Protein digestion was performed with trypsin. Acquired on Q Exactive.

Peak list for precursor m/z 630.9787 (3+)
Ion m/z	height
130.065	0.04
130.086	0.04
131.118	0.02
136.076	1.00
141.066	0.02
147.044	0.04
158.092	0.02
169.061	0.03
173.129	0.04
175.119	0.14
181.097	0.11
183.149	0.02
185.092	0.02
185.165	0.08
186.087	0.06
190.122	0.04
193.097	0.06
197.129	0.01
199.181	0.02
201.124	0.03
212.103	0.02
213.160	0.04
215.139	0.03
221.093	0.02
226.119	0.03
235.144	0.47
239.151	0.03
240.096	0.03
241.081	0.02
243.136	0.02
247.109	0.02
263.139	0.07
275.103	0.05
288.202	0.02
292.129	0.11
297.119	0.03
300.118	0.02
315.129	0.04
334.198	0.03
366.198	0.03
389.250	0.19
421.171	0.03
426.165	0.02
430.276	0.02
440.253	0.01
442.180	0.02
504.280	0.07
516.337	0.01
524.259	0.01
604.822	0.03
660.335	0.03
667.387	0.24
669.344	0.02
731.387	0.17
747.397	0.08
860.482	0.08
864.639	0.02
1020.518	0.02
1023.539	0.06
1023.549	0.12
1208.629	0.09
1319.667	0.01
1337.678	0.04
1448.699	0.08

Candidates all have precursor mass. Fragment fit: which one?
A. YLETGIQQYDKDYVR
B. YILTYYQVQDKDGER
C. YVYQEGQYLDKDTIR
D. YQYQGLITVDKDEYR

It is C, YVYQEGQYLDKDTIR.

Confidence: 0.99
Labelled peaks: imm. Y (136.08), a2 (235.14), y3 (389.25), y1 (175.12), y8 (1023.55), internal YQ (292.13), y10 (1208.63), y6 (747.40), y7 (860.48), y12-NH3 (1448.70), y4 (504.28), b2 (263.14), internal GQ (186.09), internal QEG (315.13), y11 (1337.68), internal QEG-H2O (297.12), internal TI (215.14), y11-H2O++ (660.34), y10++ (604.82), internal YQE (421.17), y2 (288.20), y11++ (669.34), y1-NH3 (158.09), internal TI-H2O (197.13), y11-H2O (1319.67)